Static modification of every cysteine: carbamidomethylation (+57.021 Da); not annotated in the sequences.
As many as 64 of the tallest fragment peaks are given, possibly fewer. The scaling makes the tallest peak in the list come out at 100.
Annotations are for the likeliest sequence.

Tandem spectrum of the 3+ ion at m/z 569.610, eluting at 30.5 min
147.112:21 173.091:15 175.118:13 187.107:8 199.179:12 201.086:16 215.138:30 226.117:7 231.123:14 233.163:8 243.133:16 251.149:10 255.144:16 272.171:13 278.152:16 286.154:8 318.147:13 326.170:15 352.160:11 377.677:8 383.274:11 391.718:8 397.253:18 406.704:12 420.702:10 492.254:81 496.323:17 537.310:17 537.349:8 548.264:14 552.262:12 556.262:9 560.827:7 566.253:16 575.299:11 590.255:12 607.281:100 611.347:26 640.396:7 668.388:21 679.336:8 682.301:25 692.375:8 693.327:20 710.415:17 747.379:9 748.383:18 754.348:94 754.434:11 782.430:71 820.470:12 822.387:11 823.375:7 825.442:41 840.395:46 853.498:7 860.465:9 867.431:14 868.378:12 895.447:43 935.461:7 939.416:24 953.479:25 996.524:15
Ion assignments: {"607.281": "y5", "754.348": "y6", "492.254": "y4", "840.395": "b8", "953.479": "b9", "693.327": "b7", "255.144": "y2-17", "867.431": "y7", "272.171": "y2", "175.118": "y1", "590.255": "y5-17", "822.387": "b8-18", "420.702": "b8^2+", "377.677": "y6^2+", "823.375": "b8-17", "935.461": "b9-18"}
Candidate: KHPDSAGFLFDGYPR (confidence 99%)
Calculated mass: 1705.8213 Da; Share of listed intensity explained: 38%; Bonds covered: 7 of 14; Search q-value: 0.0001; Protein match: Adenylate kinase (adk, A5FMV7); Taxon: Flavobacterium johnsoniae
Probably co-isolated: LLRPGMNVDVDVHLK (3+, m/z 569.32): y1 147.112, b3 383.274, y3 397.253, y4 496.323, b5 537.349, y5 611.347, b6 668.388, y6 710.415, b7 782.430, y7 825.442, b9 996.524

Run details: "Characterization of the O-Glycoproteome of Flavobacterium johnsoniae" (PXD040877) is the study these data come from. Taxonomy: Flavobacterium johnsoniae UW101. Sample conditions: strain: UW101; material: soluble fraction; extract: SDS-PAGE gel bands, trypsin digest. The enzyme used for digestion was trypsin. Note that the instrument was Orbitrap Fusion Lumos.